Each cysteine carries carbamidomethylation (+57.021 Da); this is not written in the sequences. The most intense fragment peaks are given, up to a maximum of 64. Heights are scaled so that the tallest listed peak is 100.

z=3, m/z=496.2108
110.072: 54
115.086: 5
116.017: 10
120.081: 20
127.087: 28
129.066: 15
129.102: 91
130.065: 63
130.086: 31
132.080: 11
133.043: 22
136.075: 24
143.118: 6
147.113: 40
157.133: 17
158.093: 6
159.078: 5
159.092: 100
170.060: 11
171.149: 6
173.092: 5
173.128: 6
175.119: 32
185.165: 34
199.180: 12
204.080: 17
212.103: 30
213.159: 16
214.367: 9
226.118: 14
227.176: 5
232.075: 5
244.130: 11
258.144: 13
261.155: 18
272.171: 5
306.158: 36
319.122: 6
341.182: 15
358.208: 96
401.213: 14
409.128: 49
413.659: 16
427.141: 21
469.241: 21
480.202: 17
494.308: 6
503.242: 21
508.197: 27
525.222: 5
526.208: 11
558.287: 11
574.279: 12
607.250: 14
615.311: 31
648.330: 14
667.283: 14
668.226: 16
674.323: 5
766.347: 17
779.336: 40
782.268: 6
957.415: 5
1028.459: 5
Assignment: ECHVCWGAEPNK
How sure: 0.99
Other candidates: none in contention
Elemental formula: C62H91N19O20S2
Monoisotopic mass: 1485.6129 Da
Precursor error: -1.6 ppm
Intensity explained: 53%
Protein: Uncharacterized protein (DPMN_017991, A0A9D4NHY1)
Residues: 65-76
Protein's organism: Dreissena polymorpha
Peaks accounted for:
110.072: 54 "imm H"
115.086: 5 "?"
116.017: 10 "?"
120.081: 20 "?"
127.087: 28 "?"
129.066: 15 "int(GA)"
129.102: 91 "y(1)-H2O"
130.065: 63 "?"
130.086: 31 "y(1)-NH3"
132.080: 11 "?"
133.043: 22 "imm C(cam)"
136.075: 24 "?"
143.118: 6 "?"
147.113: 40 "y(1)"
157.133: 17 "?"
158.093: 6 "?"
159.078: 5 "?"
159.092: 100 "imm W"
170.060: 11 "?"
171.149: 6 "?"
173.092: 5 "?"
173.128: 6 "?"
175.119: 32 "?"
185.165: 34 "?"
199.180: 12 "?"
204.080: 17 "?"
212.103: 30 "int(PN)"
213.159: 16 "?"
214.367: 9 "?"
226.118: 14 "?"
227.176: 5 "?"
232.075: 5 "?"
244.130: 11 "y(4)++"
258.144: 13 "?"
261.155: 18 "y(2)"
272.171: 5 "?"
306.158: 36 "?"
319.122: 6 "?"
341.182: 15 "y(3)-NH3"
358.208: 96 "y(3)"
401.213: 14 "?"
409.128: 49 "b(3)-H2O"
413.659: 16 "?"
427.141: 21 "b(3)"
469.241: 21 "y(4)-H2O"
480.202: 17 "?"
494.308: 6 "?"
503.242: 21 "?"
508.197: 27 "b(4)-H2O"
525.222: 5 "?"
526.208: 11 "b(4)"
558.287: 11 "y(5)"
574.279: 12 "?"
607.250: 14 "?"
615.311: 31 "y(6)"
648.330: 14 "?"
667.283: 14 "?"
668.226: 16 "b(5)-H2O"
674.323: 5 "?"
766.347: 17 "?"
779.336: 40 "?"
782.268: 6 "?"
957.415: 5 "?"
1028.459: 5 "?"

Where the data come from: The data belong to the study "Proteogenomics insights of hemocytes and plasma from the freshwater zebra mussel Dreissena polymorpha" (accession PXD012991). Sample source (organism): Dreissena polymorpha. The enzyme used for digestion was trypsin. Instrument: Q Exactive.